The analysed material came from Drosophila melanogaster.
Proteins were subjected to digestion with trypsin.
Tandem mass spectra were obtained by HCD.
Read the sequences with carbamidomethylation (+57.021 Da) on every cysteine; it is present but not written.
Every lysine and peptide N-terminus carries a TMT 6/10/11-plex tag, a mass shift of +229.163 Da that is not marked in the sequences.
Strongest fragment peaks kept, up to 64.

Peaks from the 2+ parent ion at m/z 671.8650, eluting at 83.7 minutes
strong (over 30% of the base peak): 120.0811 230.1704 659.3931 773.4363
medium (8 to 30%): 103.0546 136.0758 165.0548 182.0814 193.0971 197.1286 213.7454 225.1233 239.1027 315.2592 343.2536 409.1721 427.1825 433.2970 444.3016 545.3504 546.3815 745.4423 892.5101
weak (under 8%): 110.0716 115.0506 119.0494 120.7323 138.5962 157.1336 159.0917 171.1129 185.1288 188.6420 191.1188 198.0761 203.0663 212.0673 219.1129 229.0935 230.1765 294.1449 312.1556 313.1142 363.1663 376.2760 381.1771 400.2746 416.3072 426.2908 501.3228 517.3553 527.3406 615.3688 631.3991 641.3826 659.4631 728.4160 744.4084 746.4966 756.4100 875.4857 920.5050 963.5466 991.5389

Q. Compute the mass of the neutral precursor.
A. 1341.715 Da, i.e. (m/z − 1.00728) × 2.

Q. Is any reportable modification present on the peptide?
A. No.

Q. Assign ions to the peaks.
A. y1 +Y (182.0814), y2 +G (239.1027), b1 +L (343.2536), b2 +T (444.3016), b3 +T (545.3504), b4 +N (659.3931), b5 +N (773.4363), b6 +F (920.5050), b7 +A (991.5389), b2-18 (426.2908), b3-18 (527.3406), b4-18 (641.3826), b5-17 (756.4100), a1 (315.2592), a2 (416.3072), a3 (517.3553), a4 (631.3991), a5 (745.4423), a6 (892.5101), a7 (963.5466), int. AL-28 (157.1336), int. LG (171.1129), int. AL (185.1288), int. FA-28 (191.1188), int. FA (219.1129), int. NN (229.0935), immonium F (120.0811), immonium Y (136.0758), cleaved tag (230.1704)

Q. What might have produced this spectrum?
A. LTTNNFALGY
Estimated probability: 99%
Alternative assignments: none in contention